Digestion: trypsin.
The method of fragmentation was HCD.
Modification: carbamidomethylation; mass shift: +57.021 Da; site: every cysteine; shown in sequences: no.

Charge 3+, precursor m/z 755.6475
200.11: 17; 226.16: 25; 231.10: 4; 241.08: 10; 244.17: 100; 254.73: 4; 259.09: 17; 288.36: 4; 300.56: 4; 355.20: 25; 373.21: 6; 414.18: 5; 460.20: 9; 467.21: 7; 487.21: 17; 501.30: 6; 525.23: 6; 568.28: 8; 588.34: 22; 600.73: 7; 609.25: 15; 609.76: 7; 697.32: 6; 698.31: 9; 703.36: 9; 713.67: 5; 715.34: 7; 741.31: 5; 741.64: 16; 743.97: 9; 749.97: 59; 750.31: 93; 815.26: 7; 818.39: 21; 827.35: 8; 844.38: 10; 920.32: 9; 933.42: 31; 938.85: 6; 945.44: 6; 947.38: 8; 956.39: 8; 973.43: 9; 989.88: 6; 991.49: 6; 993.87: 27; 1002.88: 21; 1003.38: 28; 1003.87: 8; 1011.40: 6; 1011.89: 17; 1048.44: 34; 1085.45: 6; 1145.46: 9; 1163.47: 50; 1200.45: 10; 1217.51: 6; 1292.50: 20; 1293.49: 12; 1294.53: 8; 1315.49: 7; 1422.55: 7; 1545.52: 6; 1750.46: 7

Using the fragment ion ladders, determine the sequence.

The precursor sits at m/z 755.6475 with charge 3+, so the neutral mass is 2263.921 Da.

Start at 19.018 (water plus a proton) and follow the y series from the C-terminus:
y2 244.17: +225.15 = maybe K + P; order not shown
y3 373.21: +129.04 = E
y4 501.30: +128.09 = K
y5 588.34: +87.04 = S
y6 703.36: +115.02 = D
y7 818.39: +115.03 = D
y8 933.42: +115.03 = D
y9 1048.44: +115.02 = D
y10 1163.47: +115.03 = D
y11 1292.50: +129.03 = E
From the last y ion up to MH+: 972.43 = an unassigned stretch

b series (read from the N-terminus; start 1.007, a proton):
b? 200.11: +199.10 = maybe A + Q; order not shown
b? 715.34: +515.23 = an unassigned stretch
b? 844.38: +129.04 = E
b? 973.43: +129.05 = E
b? 1217.51: +244.08 = maybe D + E, or M(+15.99) + P; order not shown

So far the sequence reads (199.10 Da)(515.23 Da)EEEDDDDDSKE(225.15 Da), with masses in place of the unread parts.

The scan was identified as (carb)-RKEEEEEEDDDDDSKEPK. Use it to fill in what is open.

199.10 = (carb)-R (calculated 199.107)
515.23 = KEEE (calculated 515.223)
225.15 = PK (calculated 225.148)
The whole peptide comes to 2263.920 Da, against 2263.921 measured.

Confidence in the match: near certain, 99%
Assigned peaks: 200.11 = b1 | 226.16 = y2-18 | 231.10 = internal EE-28 | 241.08 = internal EE-18 | 244.17 = y2 | 259.09 = internal EE | 355.20 = y3-18 | 373.21 = y3 | 414.18 = b6-17(2+) | 460.20 = internal DSKE | 467.21 = y8(2+) | 487.21 = b7(2+) | 501.30 = y4 | 568.28 = b4-18 | 588.34 = y5 | 600.73 = b9-17(2+) | 609.25 = b9(2+) | 697.32 = b5-18 | 698.31 = b5-17 | 703.36 = y6 | 715.34 = b5 | 749.97 = precursor-17(3+) | 750.31 = precursor-17(3+) 13C | 818.39 = y7 | 827.35 = b6-17 | 844.38 = b6 | 933.42 = y8 | 956.39 = b7-17 | 973.43 = b7 | 1002.88 = b16-17(2+) | 1003.38 = b16-17(2+) 13C | 1011.40 = b16(2+) | 1048.44 = y9 | 1085.45 = b8-17 | 1145.46 = y10-18 | 1163.47 = y10 | 1200.45 = b9-17 | 1217.51 = b9 | 1292.50 = y11 | 1315.49 = b10-17